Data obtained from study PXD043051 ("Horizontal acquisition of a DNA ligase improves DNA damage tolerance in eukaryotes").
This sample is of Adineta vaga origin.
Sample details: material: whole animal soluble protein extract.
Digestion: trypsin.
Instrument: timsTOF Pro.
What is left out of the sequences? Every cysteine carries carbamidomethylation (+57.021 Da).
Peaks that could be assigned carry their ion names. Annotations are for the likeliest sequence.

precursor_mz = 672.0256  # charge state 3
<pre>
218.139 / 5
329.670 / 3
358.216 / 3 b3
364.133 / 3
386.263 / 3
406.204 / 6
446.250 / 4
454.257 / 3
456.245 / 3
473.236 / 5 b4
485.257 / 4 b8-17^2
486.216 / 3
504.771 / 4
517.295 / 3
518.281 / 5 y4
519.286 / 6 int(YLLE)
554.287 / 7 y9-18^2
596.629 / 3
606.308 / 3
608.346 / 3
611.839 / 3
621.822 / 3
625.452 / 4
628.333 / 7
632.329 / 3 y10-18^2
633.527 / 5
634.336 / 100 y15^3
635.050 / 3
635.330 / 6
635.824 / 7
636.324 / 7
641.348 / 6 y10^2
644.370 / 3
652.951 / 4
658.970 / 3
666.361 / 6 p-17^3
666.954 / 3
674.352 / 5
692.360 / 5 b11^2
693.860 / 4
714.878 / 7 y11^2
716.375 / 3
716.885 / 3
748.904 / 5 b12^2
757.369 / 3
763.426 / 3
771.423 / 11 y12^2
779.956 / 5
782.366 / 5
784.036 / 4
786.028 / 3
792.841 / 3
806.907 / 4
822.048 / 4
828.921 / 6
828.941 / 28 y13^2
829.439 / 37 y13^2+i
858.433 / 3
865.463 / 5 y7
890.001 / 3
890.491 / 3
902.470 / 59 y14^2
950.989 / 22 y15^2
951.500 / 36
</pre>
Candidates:
* LPFDLFRPYAYLLEEK (confident, 99%)
Chemical formula: C99H144N20O25 | Theoretical neutral mass: 2013.0612 Da | Precursor error: -3.1 ppm | Explained intensity: 61% | Bonds covered: 9 of 15 | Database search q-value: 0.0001